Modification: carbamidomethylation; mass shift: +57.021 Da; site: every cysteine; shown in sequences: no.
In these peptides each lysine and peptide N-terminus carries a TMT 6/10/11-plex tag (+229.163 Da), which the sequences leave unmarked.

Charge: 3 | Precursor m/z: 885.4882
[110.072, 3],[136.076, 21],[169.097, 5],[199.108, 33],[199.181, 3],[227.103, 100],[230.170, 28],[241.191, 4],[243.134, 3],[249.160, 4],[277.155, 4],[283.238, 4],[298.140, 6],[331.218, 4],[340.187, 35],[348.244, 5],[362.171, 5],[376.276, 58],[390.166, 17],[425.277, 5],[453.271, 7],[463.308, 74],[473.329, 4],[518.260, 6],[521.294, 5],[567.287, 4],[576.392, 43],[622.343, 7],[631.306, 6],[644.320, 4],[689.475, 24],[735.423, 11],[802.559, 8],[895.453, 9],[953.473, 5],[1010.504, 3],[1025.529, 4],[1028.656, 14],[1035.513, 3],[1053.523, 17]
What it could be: {"TW(+3.99)TLCGTPEYLAPEIILSK": "90%"}
Mods: oxidation to kynurenine on W2; Formula: C116[13C]8H198N24[15N]2O35S; Monoisotopic mass: 2653.4443 Da; Precursor mass error: -0.6 ppm; Matched intensity: 90%; Bonds covered: 12 of 18; Order not shown by the fragments: G6-T7, P8-A12, P13-E14
Peak assignments:
376.276,y(1)+
463.308,y(2)+
576.392,y(3)+
689.475,y(4)+
802.559,y(5)+
1028.656,y(7)+
331.218,b(1)+
521.294,b(2)+
622.343,b(3)+
735.423,b(4)+
895.453,b(5)+
1053.523,b(7)+
1035.513,b(7)-H2O+
1025.529,a(7)+
169.097,int AP
199.108,int TP
227.103,int PE
243.134,int EI
249.160,int YL-CO
277.155,int YL
298.140,int APE
340.187,int PEI
390.166,int PEY
453.271,int PEII
136.076,Y immonium
230.170,whole tag

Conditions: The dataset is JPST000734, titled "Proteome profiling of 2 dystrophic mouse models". Origin (species): Mus musculus. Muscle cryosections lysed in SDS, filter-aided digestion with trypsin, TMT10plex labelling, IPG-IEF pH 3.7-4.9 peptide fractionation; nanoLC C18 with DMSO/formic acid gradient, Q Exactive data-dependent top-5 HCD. Recorded for this sample: strain: C57BL/6 background; material: tibialis anterior muscle; health: mixed: healthy and Duchenne muscular dystrophy models; multiplexed genotypes: wild type, mdx, mdx52 (3 mice each); fraction: IEF fraction 52. Enzyme: trypsin. Spectra from Q Exactive, fragmentation method HCD.